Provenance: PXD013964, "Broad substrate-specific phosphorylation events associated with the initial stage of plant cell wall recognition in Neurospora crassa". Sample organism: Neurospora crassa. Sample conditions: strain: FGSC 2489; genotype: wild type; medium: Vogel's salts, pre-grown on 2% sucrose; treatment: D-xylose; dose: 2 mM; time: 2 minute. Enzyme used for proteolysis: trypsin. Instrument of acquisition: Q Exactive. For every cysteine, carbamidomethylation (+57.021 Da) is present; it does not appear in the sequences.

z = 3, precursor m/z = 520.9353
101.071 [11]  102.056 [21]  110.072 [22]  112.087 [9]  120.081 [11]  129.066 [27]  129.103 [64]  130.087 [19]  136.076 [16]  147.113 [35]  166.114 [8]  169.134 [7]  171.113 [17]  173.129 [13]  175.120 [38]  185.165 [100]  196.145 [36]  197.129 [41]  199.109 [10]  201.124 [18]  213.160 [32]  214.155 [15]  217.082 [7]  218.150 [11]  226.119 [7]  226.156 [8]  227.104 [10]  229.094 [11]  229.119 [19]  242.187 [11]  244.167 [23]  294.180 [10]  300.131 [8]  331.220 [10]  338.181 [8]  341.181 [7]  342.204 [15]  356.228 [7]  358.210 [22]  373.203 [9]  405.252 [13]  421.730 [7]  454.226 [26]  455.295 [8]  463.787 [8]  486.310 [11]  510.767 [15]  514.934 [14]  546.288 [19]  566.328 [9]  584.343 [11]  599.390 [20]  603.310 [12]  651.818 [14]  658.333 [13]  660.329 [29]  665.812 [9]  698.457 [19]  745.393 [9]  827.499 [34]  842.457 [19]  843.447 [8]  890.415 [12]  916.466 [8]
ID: QINNALTMSQERR [99%]
Elemental formula: C62H109N23O22S
Error: +0.2 ppm
Intensity explained: 25%
Bonds covered: 8 of 12
Source protein: Trehalose-phosphatase (NCU05041, Q7RX47)
Residues the ladder does not order: Q1-I2, T7-M8, S9-E11
Labelled peaks:
mz,ion
175.120,y1
331.220,y2
166.114,y2 2+
338.181,y5 2+
454.226,y7 2+
510.767,y8 2+
546.288,y9 2+
603.310,y10 2+
660.329,y11 2+
658.333,y5-NH3
890.415,y7-NH3
651.818,y11-NH3 2+
101.071,a1
214.155,a2
514.934,p-H2O 3+
300.131,internal NNA
102.056,Imm-E
112.087,Imm-R-NH3